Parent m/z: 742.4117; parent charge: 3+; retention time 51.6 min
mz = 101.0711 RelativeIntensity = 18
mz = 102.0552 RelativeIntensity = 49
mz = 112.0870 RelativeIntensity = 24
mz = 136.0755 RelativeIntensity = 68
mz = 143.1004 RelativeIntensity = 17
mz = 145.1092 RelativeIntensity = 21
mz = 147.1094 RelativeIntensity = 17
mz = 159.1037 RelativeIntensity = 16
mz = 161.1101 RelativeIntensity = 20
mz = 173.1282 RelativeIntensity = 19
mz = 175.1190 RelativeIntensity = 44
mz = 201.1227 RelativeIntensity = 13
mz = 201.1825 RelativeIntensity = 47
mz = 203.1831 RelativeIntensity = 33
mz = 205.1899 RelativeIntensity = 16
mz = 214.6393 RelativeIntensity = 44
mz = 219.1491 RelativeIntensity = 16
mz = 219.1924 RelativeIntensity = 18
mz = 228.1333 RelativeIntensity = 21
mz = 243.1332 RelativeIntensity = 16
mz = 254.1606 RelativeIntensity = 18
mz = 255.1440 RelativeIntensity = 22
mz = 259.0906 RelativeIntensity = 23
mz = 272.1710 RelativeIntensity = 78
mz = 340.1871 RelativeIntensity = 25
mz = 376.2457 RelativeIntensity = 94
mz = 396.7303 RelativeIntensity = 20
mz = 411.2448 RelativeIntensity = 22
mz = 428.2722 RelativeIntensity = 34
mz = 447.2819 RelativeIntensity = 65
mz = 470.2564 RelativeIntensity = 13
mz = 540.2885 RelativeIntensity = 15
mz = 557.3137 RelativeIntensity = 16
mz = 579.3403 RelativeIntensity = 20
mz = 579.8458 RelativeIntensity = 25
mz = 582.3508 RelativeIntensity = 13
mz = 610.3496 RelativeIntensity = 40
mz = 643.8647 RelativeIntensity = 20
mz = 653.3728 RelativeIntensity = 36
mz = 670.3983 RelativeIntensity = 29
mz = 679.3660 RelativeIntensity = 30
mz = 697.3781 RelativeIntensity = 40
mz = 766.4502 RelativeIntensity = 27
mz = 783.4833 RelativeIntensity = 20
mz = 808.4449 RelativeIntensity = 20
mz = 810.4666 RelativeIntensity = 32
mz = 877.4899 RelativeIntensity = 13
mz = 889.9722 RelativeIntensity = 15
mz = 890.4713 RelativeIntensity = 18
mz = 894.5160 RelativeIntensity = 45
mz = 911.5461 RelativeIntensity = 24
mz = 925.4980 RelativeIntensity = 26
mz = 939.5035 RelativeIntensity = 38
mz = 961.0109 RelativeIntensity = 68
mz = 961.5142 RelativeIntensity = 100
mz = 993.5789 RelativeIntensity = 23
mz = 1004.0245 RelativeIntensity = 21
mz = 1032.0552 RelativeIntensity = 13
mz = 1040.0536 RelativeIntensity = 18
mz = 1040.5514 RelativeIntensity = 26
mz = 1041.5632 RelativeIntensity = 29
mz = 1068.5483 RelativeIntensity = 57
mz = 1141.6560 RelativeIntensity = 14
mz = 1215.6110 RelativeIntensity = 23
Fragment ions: [(175.1190, "y1"), (272.1710, "y2"), (428.2722, "y3"), (214.6393, "y3 2+"), (557.3137, "y4"), (670.3983, "y5"), (783.4833, "y6"), (911.5461, "y7"), (579.3403, "y9 2+"), (643.8647, "y10 2+"), (808.4449, "y13 2+"), (889.9722, "y14 2+"), (925.4980, "y15 2+"), (376.2457, "b1"), (447.2819, "b2"), (610.3496, "b3"), (697.3781, "b4"), (810.4666, "b5"), (939.5035, "b6"), (1068.5483, "b7"), (1215.6110, "b8"), (254.1606, "y2-H2O"), (255.1440, "y2-NH3"), (411.2448, "y3-NH3"), (540.2885, "y4-NH3"), (653.3728, "y5-NH3"), (766.4502, "y6-NH3"), (894.5160, "y7-NH3"), (993.5789, "y8-NH3"), (679.3660, "b4-H2O"), (582.3508, "a3"), (1040.5514, "a7"), (173.1282, "int SL-CO"), (201.1227, "int SL"), (228.1333, "int VQ"), (243.1332, "int LE"), (259.0906, "int EE"), (101.0711, "Imm-Q"), (102.0552, "Imm-E"), (112.0870, "Imm-R-NH3"), (136.0755, "Imm-Y"), (579.8458, "y9 2+ iso1"), (890.4713, "y14 2+ iso1"), (1041.5632, "a7 iso1")]
Leading candidate: (+304.21)-AAYSLEEFVQILERPR [99%]
Modified residues: an iTRAQ 8-plex tag on the N-terminus
Error: -1.2 ppm
Intensity explained: 72%
Backbone bonds with an ion: 15 of 15
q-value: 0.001
Residues the ladder does not order: none

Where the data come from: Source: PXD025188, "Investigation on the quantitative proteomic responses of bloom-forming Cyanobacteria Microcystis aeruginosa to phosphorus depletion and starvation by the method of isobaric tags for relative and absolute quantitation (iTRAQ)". The sample derives from Microcystis aeruginosa. The study asks how phosphorus limitation changes the proteome of the bloom-forming cyanobacterium Microcystis aeruginosa FACHB-905 and its microcystin production. Cultures were grown for 7 days at 5.4, 0.054 or 0 mg/L phosphorus, and biological replicates were combined in one 8-plex iTRAQ experiment. The runs are the 15 SCX fractions of that single labelled mixture. Recorded for this sample: strain: FACHB-905; material: cells; medium: BG-11 with varied phosphorus; time: 7 days; mixed conditions: phosphorus 5.4 mg/L (2 replicates), 0.054 mg/L (3 replicates), 0 mg/L (3 replicates); fraction: SCX fraction 10. Protease used: trypsin. Spectra from Q Exactive HF, fragmentation method HCD.